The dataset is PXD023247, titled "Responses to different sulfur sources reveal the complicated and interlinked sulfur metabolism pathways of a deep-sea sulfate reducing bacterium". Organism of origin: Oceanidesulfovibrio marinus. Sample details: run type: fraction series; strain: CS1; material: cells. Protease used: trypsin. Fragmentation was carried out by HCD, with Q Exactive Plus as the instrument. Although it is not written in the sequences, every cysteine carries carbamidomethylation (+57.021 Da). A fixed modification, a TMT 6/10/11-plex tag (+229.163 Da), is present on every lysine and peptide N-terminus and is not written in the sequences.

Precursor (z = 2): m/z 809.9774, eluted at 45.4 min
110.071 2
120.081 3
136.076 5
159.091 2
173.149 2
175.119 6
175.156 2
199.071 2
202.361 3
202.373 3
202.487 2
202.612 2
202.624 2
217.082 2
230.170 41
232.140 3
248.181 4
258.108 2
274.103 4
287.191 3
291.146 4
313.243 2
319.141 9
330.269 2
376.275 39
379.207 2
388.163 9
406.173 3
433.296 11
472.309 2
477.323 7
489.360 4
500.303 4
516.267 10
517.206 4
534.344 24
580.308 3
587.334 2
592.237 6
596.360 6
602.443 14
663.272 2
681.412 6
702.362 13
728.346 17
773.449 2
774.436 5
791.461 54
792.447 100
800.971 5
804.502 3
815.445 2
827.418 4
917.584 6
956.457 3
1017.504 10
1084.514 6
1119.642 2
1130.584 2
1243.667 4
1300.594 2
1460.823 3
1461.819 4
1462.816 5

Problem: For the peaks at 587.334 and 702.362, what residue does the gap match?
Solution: A gap of 115.028 fits aspartate (D), residue mass 115.027.

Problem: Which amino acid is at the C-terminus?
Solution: Lysine (K).

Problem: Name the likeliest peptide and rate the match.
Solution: GGGVSDISDLLK
Posterior probability: 0.99

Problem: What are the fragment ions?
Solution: 230.170 -> tag ion; 376.275 -> y1; 602.443 -> y3; 702.362 -> b6; 1017.504 -> b9; 917.584 -> y6; 800.971 -> parent-H2O^2+; 500.303 -> b4; 489.360 -> y2; 1243.667 -> b11; 287.191 -> b1; 804.502 -> y5; 1119.642 -> y8; 815.445 -> b7; 1130.584 -> b10; 472.309 -> a4; 587.334 -> b5

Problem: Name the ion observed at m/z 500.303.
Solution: The ion b4 accounts for m/z 500.303: the first 4 residues (GGGV), charge 1+.